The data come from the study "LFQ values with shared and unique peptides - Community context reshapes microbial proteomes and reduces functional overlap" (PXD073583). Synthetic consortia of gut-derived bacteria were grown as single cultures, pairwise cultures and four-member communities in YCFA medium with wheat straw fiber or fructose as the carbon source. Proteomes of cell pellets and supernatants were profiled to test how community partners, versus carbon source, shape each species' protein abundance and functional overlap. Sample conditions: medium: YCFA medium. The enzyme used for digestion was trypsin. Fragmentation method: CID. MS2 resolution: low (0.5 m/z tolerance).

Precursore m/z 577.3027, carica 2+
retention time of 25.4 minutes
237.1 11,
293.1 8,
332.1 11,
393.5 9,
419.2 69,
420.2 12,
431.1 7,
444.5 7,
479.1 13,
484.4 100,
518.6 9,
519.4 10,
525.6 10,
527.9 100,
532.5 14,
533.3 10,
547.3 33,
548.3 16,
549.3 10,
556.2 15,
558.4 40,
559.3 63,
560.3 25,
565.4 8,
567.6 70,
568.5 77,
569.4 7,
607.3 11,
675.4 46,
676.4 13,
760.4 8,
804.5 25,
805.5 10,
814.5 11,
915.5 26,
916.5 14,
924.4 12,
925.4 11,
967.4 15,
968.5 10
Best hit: VSYEQKPFR
Probability correct: 99%
PTMs: none; Formula: C53H80N14O15; Calculated monoisotopic mass: 1152.5928 Da; Mass error: -1.7 ppm; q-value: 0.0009; Order taken from the database: P7-R9
Interpreted peaks:
237.1 11 "none",
293.1 8 "none",
332.1 11 "b3-H2O",
393.5 9 "none",
419.2 69 "y3",
420.2 12 "y3+i",
431.1 7 "none",
444.5 7 "none",
479.1 13 "b4",
484.4 100 "y7²⁺",
518.6 9 "none",
519.4 10 "none",
525.6 10 "none",
527.9 100 "y8²⁺",
532.5 14 "none",
533.3 10 "none",
547.3 33 "y4",
548.3 16 "none",
549.3 10 "none",
556.2 15 "none",
558.4 40 "none",
559.3 63 "none",
560.3 25 "none",
565.4 8 "none",
567.6 70 "none",
568.5 77 "prec-H2O²⁺",
569.4 7 "none",
607.3 11 "b5",
675.4 46 "y5",
676.4 13 "y5+i",
760.4 8 "none",
804.5 25 "y6",
805.5 10 "y6+i",
814.5 11 "b7-H2O",
915.5 26 "none",
916.5 14 "none",
924.4 12 "none",
925.4 11 "none",
967.4 15 "y7",
968.5 10 "y7+i"